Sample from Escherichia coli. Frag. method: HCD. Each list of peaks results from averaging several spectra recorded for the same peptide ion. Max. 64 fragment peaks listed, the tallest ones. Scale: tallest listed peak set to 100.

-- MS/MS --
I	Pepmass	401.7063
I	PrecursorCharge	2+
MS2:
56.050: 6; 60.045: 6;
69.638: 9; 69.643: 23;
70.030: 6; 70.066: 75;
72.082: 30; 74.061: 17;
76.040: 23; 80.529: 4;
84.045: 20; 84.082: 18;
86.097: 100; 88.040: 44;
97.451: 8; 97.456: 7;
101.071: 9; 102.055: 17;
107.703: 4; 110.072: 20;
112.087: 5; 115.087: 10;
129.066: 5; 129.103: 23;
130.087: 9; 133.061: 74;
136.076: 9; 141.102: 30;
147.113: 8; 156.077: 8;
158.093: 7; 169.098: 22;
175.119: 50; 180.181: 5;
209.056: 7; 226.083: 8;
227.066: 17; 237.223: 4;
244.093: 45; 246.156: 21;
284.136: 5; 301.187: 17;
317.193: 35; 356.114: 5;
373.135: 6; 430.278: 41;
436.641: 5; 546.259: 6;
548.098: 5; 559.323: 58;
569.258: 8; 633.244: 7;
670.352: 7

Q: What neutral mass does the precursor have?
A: In daltons, 801.398, from (m/z − 1.00728) × 2.

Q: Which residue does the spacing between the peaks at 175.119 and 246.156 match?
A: The observed gap, 71.037, agrees with the residue mass of alanine (A), 71.037.

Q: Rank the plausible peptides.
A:
1. DQELAAR (confidence 0.99)

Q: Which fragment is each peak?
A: imm E-H2O 84.05, imm L/I 86.10, a1 88.04, imm Q 101.07, imm E 102.06, imm R-NH3 112.09, y1-NH3 158.09, y1 175.12, b2-H2O 226.08, b2-NH3 227.07, b2 244.09, y2 246.16, y3 317.19, b3 373.14, y4 430.28, y5 559.32, y6-NH3 670.35

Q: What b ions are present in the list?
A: b2 and b3.

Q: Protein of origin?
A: Beta-barrel assembly-enhancing protease (bepA, P66948), residues 427 to 433.

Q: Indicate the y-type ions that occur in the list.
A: y1, y2, y3, y4 and y5.

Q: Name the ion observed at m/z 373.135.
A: The ion at m/z 373.135 is b3, corresponding to the first 3 residues (DQE), charge 1+.